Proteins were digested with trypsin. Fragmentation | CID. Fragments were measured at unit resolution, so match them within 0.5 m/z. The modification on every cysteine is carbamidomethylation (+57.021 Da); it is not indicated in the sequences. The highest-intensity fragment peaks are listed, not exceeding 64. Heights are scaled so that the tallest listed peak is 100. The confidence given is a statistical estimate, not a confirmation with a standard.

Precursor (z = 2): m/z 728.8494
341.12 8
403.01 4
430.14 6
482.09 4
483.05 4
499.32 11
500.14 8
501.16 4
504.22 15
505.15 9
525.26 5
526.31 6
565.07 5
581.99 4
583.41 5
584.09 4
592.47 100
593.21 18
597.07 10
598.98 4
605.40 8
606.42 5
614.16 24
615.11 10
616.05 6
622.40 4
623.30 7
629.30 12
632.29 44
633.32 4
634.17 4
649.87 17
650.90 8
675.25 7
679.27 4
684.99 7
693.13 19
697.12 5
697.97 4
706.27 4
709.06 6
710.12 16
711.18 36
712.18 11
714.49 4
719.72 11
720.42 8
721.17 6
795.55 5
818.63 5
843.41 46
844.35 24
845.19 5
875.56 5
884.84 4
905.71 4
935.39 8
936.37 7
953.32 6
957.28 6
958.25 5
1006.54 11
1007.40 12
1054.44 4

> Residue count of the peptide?
Residue count: 13.

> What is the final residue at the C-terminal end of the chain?
Arginine (R)

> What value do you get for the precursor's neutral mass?
Using (m/z − 1.00728) × 2, the mass is 1455.684 Da.

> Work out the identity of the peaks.
504.22 y4; 843.41 y7; 592.47 y10^2+; 649.87 y11^2+; 500.14 b5; 614.16 b6; 711.18 b7; 953.32 b9; 1054.44 b10; 482.09 b5-H2O; 597.07 b6-NH3; 935.39 b9-H2O; 719.72 p-H2O^2+; 615.11 b6 M+1; 712.18 b7 M+1; 844.35 y7 M+1

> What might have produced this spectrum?
GTDPENPELTVER
How sure: very strong, 99%

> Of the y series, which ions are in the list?
y4, y7, y10 and y11.

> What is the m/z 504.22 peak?
Peak m/z 504.22 -> y4: the last 4 residues (TVER), charge 1+.

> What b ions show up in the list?
b5, b6, b7, b9 and b10.

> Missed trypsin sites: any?
No missed sites.